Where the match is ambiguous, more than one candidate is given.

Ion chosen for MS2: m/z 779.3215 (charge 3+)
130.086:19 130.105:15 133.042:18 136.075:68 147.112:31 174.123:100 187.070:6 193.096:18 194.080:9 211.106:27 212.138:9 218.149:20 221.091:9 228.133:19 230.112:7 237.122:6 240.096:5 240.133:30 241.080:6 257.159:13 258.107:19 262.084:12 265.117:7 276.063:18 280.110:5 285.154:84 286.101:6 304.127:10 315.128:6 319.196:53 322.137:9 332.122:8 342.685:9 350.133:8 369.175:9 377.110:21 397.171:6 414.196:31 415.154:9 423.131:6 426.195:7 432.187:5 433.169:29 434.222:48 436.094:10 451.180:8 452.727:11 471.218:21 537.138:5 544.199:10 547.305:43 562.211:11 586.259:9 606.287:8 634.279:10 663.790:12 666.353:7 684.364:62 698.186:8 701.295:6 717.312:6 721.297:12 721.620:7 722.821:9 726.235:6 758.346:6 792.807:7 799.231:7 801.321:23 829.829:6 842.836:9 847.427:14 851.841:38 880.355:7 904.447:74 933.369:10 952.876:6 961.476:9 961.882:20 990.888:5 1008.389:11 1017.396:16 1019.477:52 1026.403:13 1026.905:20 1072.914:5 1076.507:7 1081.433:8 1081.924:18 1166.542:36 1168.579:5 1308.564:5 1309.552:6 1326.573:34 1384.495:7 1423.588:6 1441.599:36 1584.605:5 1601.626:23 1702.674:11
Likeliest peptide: [Carbamidomethyl]-VQEGYTC[Carbamidomethyl]DC[Carbamidomethyl]FDGYHLDTAK, probability 60%; else something unlisted, probability 40%
Fragment matches:
b2 285.154
y8 904.447
Y immonium 136.075
y6 684.364
y3 319.196
y9 1019.477
y4 434.222
y5 547.305
y14²⁺ 851.841
y12 1441.599
y10 1166.542
y11 1326.573
b3 414.196
y1 147.112
y13²⁺ 801.321
y13 1601.626
b4 471.218
TC[Carbamidomethyl]D internal 377.110
y2 218.149
y17²⁺+i 1026.905
y16²⁺ 961.882
y1-NH3 130.086
QE internal 258.107
GY-CO internal 193.096
C[Carbamidomethyl]D internal 276.063
y18-NH3²⁺ 1081.924
C(cam) immonium 133.042
y17-H2O²⁺ 1017.396
y7 847.427
y17²⁺ 1026.403
a2 257.159
TC[Carbamidomethyl] internal 262.084
y12²⁺ 721.297
y11²⁺ 663.790
y14 1702.674
y8²⁺ 452.727
GYT-H2O internal 304.127
C[Carbamidomethyl]DC[Carbamidomethyl] internal 436.094
b5 634.279
y15²⁺ 933.369
y6²⁺ 342.685
GYT internal 322.137
GY internal 221.091
y14-H2O²⁺ 842.836
EGY internal 350.133
a5 606.287
y18-H2O²⁺ 1081.433
EGY-H2O internal 332.122
EGYT internal 451.180
y13-NH3²⁺ 792.807
YT internal 265.117
QE-CO internal 230.112
y6-H2O 666.353
YT-CO internal 237.122
EG internal 187.070
QEG internal 315.128
b3-NH3 397.171
DC[Carbamidomethyl]F internal 423.131
y12-H2O 1423.588
y11-NH3 1309.552
y16-H2O²⁺ 952.876
b6-H2O 717.312
TC[Carbamidomethyl]DC[Carbamidomethyl] internal 537.138
y13-NH3 1584.605
QE-H2O internal 240.096
y11-H2O 1308.564

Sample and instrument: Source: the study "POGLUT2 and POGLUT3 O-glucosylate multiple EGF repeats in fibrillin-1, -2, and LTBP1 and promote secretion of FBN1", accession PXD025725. The sample comes from Homo sapiens. Sample details: strain: HEK293T; material: recombinant protein purified from conditioned medium; genotype: wild type; protein: LTBP1. Cleavage enzyme: trypsin. Instrument and fragmentation method: Q Exactive, HCD.